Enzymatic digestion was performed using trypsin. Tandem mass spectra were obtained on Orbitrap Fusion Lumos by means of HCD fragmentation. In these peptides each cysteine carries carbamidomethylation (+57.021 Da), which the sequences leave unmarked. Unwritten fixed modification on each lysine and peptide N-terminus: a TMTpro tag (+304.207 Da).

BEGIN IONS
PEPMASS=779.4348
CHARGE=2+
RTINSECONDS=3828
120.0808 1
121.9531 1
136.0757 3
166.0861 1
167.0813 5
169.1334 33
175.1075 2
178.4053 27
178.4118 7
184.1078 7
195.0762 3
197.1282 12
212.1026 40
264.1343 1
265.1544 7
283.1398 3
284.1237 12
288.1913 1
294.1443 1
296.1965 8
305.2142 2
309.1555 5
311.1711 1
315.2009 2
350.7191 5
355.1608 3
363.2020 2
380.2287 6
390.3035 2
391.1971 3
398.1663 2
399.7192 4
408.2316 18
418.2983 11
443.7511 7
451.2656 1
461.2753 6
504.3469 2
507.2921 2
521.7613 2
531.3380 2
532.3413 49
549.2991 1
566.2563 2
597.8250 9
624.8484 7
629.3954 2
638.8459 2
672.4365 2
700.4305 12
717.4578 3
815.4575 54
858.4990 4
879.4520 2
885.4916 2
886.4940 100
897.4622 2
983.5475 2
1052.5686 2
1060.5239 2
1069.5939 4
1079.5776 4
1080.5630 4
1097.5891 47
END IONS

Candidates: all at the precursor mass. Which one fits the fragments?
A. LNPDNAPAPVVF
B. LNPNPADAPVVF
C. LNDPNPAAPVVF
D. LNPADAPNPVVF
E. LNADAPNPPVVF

D, sequence LNPADAPNPVVF.

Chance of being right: 0.99
Fragment assignments:
120.0808 imm(F)
166.0861 y1
169.1334 internal PV-CO
184.1078 internal NP-CO
197.1282 internal PV
212.1026 internal NP
265.1544 y2
283.1398 internal NPA
284.1237 internal PAD
296.1965 internal PVV
305.2142 whole tag
309.1555 internal PNP
311.1711 internal NPV
355.1608 internal PADA
390.3035 a1
398.1663 internal NPAD
418.2983 b1
461.2753 y4
504.3469 a2
507.2921 internal PNPVV
532.3413 b2
566.2563 internal PADAPN
629.3954 b3
672.4365 a4
700.4305 b4
815.4575 b5
858.4990 a6
886.4940 b6
983.5475 b7
1069.5939 a8
1079.5776 b8-H2O
1080.5630 b8-NH3
1097.5891 b8